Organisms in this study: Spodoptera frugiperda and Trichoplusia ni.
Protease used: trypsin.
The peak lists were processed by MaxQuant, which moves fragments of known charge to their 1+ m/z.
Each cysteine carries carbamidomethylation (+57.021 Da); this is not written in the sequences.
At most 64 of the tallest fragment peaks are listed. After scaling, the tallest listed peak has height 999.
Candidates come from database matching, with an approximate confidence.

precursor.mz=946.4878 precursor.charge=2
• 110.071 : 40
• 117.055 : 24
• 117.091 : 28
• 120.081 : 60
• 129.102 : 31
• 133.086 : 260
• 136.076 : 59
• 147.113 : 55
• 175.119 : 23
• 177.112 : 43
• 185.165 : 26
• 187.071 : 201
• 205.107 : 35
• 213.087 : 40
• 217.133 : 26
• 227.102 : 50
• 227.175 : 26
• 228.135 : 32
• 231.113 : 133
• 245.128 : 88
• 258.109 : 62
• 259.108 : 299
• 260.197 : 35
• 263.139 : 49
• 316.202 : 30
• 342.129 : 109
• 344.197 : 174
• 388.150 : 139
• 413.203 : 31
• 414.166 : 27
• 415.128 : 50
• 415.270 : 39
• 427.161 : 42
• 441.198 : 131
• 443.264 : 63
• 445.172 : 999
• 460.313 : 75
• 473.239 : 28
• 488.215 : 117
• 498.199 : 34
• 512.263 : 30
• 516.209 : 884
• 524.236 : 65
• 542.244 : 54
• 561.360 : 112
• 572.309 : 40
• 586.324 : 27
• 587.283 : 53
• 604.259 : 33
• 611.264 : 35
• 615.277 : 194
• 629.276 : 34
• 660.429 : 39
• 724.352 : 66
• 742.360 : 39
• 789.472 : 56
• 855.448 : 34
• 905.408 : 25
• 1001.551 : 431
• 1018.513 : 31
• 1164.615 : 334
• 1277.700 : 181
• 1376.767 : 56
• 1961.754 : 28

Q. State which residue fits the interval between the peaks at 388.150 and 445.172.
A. Observed difference: 57.022. Matching residue: glycine (G). Residue mass: 57.021.

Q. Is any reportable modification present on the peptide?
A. Yes (cyclisation to pyroglutamate on the N-terminus).

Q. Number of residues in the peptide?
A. Number of residues: 17.

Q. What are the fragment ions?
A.
147.113: y1 +K
260.197: y2 +L
460.313: y4 +SL
561.360: y5 +T
660.429: y6 +V
789.472: y7 +E
1001.551: y9 +PD
1164.615: y10 +Y
1277.700: y11 +I
1376.767: y12 +V
259.108: b2 +(pyro)-QF
388.150: b3 +E
445.172: b4 +G
516.209: b5 +A
615.277: b6 +V
129.102: y1-H2O
427.161: b4-H2O
498.199: b5-H2O
231.113: a2
488.215: a5
587.283: a6
187.071: internal EG
213.087: internal PD
227.175: internal LL
228.135: internal GAV
258.109: internal EGA
342.129: internal PDE
441.198: internal PDEV
542.244: internal PDEVT
629.276: internal PDEVTS
120.081: Imm-F
136.076: Imm-Y

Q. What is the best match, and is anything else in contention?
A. (pyro)-QFEGAVIYPDEVTSLLK
Estimated confidence: high, 99%
Could also be: none

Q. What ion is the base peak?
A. The ion b4 gives the peak at m/z 445.172; it corresponds to the first 4 residues (QFEG), charge 1+.

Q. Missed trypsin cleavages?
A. There are none.